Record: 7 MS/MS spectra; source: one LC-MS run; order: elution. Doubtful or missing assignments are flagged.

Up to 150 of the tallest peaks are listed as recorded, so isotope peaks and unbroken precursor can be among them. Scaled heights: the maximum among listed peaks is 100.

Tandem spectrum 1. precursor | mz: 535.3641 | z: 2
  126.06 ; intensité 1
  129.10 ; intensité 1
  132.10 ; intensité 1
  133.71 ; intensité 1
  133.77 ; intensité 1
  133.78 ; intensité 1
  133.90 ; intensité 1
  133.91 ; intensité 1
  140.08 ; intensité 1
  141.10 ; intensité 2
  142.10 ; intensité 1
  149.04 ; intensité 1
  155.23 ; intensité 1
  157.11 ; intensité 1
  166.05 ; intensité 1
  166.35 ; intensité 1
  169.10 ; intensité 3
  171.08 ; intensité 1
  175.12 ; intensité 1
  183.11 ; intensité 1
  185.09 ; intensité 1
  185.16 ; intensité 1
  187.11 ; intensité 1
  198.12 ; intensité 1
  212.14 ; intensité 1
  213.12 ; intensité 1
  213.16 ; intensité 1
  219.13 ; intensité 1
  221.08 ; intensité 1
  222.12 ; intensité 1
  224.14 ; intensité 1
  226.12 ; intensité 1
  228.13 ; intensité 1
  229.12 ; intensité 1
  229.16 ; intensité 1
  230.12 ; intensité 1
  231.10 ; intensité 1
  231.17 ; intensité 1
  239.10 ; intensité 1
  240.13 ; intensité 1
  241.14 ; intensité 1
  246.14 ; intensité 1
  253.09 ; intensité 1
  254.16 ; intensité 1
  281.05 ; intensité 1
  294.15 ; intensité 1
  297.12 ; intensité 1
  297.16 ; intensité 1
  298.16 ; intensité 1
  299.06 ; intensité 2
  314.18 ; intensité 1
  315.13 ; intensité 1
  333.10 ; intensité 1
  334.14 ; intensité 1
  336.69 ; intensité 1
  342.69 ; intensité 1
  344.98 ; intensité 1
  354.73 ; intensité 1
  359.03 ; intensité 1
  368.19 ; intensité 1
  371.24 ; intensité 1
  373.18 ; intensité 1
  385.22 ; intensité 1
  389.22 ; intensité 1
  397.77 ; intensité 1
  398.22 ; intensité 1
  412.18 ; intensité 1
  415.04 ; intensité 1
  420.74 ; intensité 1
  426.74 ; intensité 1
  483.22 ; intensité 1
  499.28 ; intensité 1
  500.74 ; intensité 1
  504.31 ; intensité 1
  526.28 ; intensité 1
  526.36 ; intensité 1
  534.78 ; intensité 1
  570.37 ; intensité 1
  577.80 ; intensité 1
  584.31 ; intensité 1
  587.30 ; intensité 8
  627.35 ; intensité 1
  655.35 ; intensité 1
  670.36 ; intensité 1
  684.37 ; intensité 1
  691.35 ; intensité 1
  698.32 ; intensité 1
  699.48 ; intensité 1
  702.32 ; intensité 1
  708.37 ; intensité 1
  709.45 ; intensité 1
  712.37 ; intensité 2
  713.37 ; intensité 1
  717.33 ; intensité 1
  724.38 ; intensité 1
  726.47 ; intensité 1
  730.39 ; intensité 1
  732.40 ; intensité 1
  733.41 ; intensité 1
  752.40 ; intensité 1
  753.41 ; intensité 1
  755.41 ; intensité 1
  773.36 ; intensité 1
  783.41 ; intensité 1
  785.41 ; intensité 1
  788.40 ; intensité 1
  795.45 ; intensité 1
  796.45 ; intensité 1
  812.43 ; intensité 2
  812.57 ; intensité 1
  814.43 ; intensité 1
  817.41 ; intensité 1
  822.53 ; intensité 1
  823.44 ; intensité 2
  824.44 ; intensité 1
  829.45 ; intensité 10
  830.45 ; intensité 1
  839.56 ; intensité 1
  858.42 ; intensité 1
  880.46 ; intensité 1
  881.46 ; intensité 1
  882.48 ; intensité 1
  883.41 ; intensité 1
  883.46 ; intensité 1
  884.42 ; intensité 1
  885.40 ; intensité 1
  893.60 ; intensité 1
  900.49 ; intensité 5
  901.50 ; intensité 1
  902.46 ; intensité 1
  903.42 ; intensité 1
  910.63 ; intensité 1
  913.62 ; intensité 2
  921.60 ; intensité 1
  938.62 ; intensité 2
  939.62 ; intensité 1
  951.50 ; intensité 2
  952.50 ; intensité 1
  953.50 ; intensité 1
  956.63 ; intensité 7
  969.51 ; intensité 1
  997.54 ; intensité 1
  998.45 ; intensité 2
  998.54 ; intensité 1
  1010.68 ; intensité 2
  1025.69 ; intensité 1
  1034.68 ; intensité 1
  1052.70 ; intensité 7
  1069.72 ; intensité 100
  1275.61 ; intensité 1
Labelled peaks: 132.10 (y1) | 213.16 (y2-H2O) | 231.17 (y2) | 354.73 (b6-H2O²⁺) | 371.24 (b3) | 526.36 (parent-H2O²⁺) | 570.37 (b5) | 699.48 (y6) | 709.45 (b6-NH3) | 726.47 (b6) | 812.57 (y7) | 822.53 (b7-NH3) | 839.56 (b7) | 910.63 (a8) | 913.62 (y8) | 921.60 (b8-NH3) | 938.62 (b8) | 939.62 (b8 13C) | 1069.72 (parent)
First choice: RTIAKRLVL
Match confidence: low, 60%
Another precursor seems to contribute: APAPSRGSVQV (2+, m/z 534.79): 169.10 (b2) | 240.13 (b3) | 246.14 (y2) | 724.38 (b8) | 732.40 (y7) | 823.44 (b9) | 829.45 (y8) | 900.49 (y9) | 951.50 (b10) | 997.54 (y10)

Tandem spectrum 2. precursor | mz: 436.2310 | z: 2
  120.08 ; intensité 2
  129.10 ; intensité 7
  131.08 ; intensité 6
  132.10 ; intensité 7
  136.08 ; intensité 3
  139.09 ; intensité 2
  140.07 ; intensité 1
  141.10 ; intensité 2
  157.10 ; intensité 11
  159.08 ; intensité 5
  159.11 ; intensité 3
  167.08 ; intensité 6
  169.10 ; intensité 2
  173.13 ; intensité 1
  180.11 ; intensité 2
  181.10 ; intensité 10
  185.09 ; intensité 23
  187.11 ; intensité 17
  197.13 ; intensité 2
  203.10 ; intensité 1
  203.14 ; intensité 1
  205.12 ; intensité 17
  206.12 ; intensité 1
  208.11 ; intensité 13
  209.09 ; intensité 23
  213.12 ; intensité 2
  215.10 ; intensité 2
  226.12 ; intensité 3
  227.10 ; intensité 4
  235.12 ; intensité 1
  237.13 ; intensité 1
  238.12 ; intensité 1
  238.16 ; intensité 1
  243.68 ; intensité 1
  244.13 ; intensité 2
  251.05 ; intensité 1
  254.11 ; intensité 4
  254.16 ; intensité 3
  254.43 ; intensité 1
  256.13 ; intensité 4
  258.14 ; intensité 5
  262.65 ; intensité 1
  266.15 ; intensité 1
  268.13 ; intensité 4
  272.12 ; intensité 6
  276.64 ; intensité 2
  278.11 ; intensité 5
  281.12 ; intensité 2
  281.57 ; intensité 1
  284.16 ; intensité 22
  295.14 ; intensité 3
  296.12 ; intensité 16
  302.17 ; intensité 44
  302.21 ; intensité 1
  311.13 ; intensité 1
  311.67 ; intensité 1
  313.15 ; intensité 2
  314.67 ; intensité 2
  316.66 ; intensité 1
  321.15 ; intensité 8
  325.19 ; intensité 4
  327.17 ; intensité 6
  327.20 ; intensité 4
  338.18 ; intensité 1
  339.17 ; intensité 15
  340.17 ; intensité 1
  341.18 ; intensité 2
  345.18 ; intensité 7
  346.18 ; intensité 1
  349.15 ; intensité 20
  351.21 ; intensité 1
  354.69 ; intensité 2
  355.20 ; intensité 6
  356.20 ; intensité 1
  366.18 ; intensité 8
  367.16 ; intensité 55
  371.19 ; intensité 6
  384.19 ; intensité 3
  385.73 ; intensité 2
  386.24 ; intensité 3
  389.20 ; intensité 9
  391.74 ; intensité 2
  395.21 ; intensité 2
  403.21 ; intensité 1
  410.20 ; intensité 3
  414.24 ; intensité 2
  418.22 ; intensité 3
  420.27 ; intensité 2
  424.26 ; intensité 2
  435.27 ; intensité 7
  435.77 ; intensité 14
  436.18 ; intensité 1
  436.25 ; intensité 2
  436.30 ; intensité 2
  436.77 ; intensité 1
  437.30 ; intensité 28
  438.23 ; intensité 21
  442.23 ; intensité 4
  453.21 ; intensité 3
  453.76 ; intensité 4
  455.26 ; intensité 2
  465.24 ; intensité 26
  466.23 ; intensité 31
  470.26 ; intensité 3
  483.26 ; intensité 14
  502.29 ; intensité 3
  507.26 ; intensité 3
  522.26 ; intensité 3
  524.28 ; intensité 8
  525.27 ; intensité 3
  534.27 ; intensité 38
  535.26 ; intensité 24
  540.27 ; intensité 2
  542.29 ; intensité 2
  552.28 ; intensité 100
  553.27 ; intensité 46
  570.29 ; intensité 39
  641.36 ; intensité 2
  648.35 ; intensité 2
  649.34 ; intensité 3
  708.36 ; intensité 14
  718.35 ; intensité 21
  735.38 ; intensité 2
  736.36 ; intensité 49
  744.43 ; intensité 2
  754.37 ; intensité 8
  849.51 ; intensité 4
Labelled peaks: 131.08 (int(SA-CO)) | 157.10 (int(PS-CO)) | 159.08 (int(SA)) | 167.08 (int(PS-H2O)) | 185.09 (int(PS)) | 187.11 (y2-H2O) | 205.12 (y2) | 206.12 (y2 13C) | 208.11 (b2-H2O) | 209.09 (b2-NH3) | 226.12 (b2) | 238.12 (int(PSA-H2O)) | 254.11 (int(SPS-H2O)) | 256.13 (int(PSA)) | 258.14 (int(SAV)) | 272.12 (int(SPS)) | 284.16 (y3-H2O) | 295.14 (b3-H2O) | 296.12 (b3-NH3) | 302.17 (y3) | 313.15 (b3) | 345.18 (int(SAVS)) | 346.18 (int(SAVS) 13C) | 355.20 (int(PSAV)) | 356.20 (int(PSAV) 13C) | 366.18 (b4-H2O) | 367.16 (b4-NH3) | 371.19 (y4-H2O) | 384.19 (b4) | 389.20 (y4) | 442.23 (int(PSAVS)) | 465.24 (b5-H2O) | 466.23 (b5-NH3) | 470.26 (y5-H2O) | 483.26 (b5) | 542.29 (a6) | 552.28 (b6-H2O) | 570.29 (b6) | 736.36 (b8-H2O) | 754.37 (b8)
First choice: QPSAVSPSV
Match confidence: very high, 99%
Chemical formula: C37H62N10O14
Mass error: +3.2 ppm
Intensity explained: 58%
Stretches of unproven order: Q1-P2

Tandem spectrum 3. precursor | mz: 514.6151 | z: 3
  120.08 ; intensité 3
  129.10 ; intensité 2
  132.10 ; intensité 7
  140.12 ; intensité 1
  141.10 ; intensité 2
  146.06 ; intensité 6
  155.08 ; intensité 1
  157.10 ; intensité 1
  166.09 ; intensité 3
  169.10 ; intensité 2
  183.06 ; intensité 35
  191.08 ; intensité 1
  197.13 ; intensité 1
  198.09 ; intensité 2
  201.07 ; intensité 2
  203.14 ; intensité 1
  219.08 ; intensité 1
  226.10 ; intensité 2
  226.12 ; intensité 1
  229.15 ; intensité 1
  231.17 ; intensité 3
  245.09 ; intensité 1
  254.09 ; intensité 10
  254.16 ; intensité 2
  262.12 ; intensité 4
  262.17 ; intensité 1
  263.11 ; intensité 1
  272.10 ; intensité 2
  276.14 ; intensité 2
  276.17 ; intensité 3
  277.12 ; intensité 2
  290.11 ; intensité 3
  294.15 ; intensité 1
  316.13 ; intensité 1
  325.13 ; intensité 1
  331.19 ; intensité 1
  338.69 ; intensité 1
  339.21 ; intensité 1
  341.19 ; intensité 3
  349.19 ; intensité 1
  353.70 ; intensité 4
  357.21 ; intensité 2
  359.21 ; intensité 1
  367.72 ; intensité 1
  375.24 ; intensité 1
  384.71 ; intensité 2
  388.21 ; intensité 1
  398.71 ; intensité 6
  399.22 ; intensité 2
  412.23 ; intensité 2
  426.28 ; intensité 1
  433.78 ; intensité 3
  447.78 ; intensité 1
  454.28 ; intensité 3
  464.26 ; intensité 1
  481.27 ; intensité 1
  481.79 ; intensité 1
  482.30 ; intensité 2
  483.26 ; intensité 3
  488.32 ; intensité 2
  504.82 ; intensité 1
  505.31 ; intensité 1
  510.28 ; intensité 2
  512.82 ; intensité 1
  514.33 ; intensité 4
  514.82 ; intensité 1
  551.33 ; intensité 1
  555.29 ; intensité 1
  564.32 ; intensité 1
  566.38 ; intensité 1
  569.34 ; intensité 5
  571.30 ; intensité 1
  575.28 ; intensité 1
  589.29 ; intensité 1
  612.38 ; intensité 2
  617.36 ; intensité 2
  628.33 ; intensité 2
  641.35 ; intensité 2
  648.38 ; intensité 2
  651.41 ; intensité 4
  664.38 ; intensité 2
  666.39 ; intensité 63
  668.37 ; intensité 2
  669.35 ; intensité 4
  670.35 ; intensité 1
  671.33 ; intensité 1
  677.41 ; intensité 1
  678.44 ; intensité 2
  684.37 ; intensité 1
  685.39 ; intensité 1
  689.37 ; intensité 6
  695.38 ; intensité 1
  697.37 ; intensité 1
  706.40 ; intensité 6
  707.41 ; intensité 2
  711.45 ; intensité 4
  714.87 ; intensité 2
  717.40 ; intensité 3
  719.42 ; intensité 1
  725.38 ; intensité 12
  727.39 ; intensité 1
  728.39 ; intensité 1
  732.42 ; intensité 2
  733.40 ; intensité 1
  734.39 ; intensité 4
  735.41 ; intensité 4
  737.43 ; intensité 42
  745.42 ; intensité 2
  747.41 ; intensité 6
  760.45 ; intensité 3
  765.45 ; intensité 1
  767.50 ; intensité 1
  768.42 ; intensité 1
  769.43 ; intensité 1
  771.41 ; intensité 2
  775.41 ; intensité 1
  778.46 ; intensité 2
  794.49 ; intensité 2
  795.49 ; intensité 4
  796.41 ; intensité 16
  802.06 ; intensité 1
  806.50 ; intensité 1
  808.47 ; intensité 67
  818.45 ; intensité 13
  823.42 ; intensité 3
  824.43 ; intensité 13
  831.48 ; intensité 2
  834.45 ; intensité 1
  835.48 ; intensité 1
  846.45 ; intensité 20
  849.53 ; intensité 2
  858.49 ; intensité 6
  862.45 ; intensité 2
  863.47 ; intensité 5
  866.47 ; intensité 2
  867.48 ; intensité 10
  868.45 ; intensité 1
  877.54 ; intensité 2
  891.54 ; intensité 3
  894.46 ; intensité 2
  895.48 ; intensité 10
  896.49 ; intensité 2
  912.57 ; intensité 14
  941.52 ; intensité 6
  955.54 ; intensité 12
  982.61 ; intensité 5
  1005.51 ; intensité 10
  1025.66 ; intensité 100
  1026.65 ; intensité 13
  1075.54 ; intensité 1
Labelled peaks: no ion series assigned
First choice: unknown
Some peaks fit a peptide that may have been co-isolated: SPRIPPSQF (2+, m/z 514.78): 166.09 (y1) | 341.19 (b3) | 551.33 (b5) | 575.28 (y5) | 648.38 (b6) | 735.41 (b7) | 863.47 (b8) | 941.52 (y8)

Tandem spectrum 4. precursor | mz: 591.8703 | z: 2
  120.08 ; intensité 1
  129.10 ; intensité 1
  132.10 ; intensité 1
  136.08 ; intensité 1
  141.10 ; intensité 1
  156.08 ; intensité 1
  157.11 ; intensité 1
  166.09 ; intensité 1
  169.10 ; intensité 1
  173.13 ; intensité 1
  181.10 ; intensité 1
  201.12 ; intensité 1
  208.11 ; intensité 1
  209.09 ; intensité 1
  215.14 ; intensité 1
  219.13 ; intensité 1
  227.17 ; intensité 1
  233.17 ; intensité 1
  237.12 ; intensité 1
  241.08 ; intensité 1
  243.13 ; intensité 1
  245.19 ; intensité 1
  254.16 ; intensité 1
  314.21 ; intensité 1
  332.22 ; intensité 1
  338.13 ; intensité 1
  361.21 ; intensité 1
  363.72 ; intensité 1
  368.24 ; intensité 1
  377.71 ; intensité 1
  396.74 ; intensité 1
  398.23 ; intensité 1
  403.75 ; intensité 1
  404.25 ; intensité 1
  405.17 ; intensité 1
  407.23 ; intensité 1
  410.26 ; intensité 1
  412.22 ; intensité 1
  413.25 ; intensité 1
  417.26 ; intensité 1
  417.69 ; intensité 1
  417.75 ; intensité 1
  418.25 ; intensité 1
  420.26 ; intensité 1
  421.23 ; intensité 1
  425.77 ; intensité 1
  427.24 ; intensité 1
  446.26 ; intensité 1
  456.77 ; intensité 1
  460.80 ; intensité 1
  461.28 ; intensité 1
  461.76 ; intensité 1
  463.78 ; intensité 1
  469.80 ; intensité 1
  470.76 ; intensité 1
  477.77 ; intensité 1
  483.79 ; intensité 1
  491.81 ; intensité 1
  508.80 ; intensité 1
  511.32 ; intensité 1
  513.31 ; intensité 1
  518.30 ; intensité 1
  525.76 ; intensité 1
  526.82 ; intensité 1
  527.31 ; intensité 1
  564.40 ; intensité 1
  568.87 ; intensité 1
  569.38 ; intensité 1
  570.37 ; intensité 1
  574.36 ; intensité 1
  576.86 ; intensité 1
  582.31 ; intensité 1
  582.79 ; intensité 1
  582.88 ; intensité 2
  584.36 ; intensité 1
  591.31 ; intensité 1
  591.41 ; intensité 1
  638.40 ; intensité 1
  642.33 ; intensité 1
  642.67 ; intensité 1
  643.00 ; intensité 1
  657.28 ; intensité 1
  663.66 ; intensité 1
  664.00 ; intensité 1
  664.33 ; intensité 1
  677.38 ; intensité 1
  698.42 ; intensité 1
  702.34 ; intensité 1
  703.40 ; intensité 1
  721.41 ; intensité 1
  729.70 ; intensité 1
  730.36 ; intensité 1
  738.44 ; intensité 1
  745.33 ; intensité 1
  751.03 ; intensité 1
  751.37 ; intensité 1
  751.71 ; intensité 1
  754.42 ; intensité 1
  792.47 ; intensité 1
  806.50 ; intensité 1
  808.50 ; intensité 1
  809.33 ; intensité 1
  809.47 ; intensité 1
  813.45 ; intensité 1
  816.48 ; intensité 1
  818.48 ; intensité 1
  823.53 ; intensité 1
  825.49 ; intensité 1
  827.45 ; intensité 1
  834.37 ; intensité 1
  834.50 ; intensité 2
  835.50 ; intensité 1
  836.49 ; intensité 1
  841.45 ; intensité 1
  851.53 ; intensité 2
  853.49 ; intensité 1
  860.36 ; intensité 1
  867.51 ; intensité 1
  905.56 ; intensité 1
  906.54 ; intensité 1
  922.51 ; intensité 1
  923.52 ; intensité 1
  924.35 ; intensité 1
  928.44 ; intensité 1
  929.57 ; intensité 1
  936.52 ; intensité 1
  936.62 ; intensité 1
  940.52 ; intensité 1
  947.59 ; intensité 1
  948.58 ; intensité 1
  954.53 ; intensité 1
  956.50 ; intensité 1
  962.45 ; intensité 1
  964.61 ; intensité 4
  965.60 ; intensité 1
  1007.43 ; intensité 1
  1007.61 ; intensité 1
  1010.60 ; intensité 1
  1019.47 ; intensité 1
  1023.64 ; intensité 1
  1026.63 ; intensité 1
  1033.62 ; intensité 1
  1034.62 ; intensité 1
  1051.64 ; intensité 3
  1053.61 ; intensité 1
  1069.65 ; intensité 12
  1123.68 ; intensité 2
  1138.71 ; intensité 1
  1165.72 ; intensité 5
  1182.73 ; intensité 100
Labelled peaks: 132.10 (y1) | 201.12 (y2-H2O) | 219.13 (y2) | 254.16 (b2) | 314.21 (y3-H2O) | 332.22 (y3) | 361.21 (b6-NH3²⁺) | 410.26 (b3) | 417.26 (b7-H2O²⁺) | 417.75 (b7-NH3²⁺) | 721.41 (b6-NH3) | 738.44 (b6) | 823.53 (a7) | 834.50 (b7-NH3) | 835.50 (b7-NH3 13C) | 851.53 (b7) | 929.57 (y8) | 947.59 (b8-NH3) | 964.61 (b8) | 1023.64 (a9) | 1026.63 (y9) | 1033.62 (b9-H2O) | 1034.62 (b9-H2O 13C) | 1051.64 (b9) | 1182.73 (parent)
First choice: RPRNLTILSL
Match confidence: high, 90%
Chemical formula: C52H95N17O14
Mass error: +1.4 ppm
Intensity explained: 69%
Stretches of unproven order: N4-T6

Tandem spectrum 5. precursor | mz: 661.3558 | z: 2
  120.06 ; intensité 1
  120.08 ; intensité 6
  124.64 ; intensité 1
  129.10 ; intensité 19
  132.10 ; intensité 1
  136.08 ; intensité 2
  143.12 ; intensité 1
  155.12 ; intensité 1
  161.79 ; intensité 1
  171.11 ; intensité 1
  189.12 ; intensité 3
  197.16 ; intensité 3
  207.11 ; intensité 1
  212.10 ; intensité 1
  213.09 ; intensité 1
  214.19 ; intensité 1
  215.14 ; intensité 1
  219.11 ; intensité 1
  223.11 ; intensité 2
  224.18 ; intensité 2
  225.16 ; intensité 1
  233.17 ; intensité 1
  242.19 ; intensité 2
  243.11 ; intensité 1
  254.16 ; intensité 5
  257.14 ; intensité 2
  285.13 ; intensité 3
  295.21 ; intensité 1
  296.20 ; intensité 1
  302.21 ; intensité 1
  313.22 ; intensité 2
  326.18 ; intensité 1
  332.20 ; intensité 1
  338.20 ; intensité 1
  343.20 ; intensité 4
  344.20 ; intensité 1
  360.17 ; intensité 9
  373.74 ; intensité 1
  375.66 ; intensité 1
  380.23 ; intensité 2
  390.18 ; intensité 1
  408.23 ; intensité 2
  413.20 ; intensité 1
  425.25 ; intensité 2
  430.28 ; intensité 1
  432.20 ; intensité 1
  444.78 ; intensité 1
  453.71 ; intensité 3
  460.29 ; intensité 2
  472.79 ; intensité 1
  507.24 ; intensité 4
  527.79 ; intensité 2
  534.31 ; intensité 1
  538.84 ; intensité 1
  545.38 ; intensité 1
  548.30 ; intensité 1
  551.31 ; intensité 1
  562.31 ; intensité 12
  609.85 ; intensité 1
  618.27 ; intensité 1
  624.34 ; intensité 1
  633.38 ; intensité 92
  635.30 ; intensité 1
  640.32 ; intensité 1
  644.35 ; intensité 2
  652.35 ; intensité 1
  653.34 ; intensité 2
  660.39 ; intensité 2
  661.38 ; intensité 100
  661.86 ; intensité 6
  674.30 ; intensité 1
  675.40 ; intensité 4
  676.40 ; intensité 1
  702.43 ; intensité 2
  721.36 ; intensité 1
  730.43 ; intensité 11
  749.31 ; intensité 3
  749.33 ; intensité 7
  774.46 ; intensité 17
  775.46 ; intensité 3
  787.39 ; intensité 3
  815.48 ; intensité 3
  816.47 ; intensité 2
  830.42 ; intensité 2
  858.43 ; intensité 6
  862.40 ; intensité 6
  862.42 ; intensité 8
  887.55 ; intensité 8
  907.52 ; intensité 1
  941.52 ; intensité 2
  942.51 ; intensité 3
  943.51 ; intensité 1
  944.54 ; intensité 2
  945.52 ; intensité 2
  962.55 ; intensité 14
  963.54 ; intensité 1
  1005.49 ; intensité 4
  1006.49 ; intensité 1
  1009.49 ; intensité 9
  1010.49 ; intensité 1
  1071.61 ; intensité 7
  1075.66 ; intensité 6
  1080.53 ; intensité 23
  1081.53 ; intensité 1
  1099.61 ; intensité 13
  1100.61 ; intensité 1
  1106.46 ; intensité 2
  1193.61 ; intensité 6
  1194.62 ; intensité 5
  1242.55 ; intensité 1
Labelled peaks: 120.08 (imm(F)) | 214.19 (a2) | 223.11 (y2) | 224.18 (b2-H2O) | 225.16 (b2-NH3) | 242.19 (b2) | 295.21 (b3-H2O) | 296.20 (b3-NH3) | 313.22 (b3) | 332.20 (int(LAF)) | 360.17 (y3) | 390.18 (int(NQF)) | 413.20 (int(QFH)) | 432.20 (int(FHF)) | 460.29 (b4) | 507.24 (y4) | 618.27 (y5-NH3) | 635.30 (y5) | 652.35 (parent-H2O²⁺) | 749.33 (y6) | 815.48 (b7) | 862.42 (y7) | 944.54 (b8-H2O) | 945.52 (b8-NH3) | 962.55 (b8) | 963.54 (b8 13C) | 1009.49 (y8) | 1010.49 (y8 13C) | 1071.61 (a9) | 1080.53 (y9) | 1081.53 (y9 13C) | 1099.61 (b9) | 1100.61 (b9 13C) | 1193.61 (y10) | 1194.62 (y10 13C)
First choice: KLAFLNQFHFG
Match confidence: very high, 99%
Chemical formula: C65H92N16O14
Mass error: -0.6 ppm
Intensity explained: 27%
Stretches of unproven order: F10-G11

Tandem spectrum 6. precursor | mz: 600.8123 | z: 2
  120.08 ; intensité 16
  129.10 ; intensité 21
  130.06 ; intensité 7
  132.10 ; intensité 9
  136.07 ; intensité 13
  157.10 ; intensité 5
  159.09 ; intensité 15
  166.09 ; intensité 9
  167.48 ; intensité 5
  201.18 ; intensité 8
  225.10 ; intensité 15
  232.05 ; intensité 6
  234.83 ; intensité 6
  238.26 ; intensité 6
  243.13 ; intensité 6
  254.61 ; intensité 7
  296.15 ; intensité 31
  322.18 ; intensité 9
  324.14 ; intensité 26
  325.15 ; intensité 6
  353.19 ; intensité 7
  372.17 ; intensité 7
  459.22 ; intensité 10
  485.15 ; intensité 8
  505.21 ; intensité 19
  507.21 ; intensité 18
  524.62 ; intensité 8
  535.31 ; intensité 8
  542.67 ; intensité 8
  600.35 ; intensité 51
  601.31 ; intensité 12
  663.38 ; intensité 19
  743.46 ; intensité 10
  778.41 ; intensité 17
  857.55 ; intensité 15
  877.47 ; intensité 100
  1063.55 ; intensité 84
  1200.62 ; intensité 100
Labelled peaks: 120.08 (imm(F)) | 159.09 (imm(W)) | 166.09 (y1) | 296.15 (a2) | 322.18 (y2) | 324.14 (b2) | 325.15 (b2 13C) | 663.38 (y5) | 778.41 (y6) | 877.47 (y7) | 1063.55 (y8) | 1200.62 (parent)
First choice: HWVDLLDRF
Match confidence: very high, 98%
Chemical formula: C57H81N15O14
Mass error: +1.1 ppm
Intensity explained: 59%
Stretches of unproven order: L5-D7

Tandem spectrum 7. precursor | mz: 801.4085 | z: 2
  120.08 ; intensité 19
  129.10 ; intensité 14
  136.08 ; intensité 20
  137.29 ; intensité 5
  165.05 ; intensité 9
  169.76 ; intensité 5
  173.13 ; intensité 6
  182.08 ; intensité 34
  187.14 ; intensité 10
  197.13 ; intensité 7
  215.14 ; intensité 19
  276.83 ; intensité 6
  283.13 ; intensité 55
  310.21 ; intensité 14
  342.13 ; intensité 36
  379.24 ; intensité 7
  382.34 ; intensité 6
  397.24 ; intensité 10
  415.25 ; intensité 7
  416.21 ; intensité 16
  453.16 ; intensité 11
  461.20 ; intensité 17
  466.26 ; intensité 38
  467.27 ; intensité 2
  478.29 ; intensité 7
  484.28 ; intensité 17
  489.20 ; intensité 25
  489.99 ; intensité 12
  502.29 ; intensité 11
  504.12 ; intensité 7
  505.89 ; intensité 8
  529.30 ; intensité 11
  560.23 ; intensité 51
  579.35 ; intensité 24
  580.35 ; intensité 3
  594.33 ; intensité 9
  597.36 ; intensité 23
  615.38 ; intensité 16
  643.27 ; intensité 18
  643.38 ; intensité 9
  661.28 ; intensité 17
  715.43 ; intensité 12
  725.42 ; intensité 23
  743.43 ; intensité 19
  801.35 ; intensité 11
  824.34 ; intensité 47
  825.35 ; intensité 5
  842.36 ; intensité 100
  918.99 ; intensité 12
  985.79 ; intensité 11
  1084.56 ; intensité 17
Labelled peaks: no ion series assigned
First choice: no peptide assigned

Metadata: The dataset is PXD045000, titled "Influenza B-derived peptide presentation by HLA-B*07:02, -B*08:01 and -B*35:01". Material from Homo sapiens was analysed. Sample preparation did not include digestion with a protease. Spectra from Q Exactive.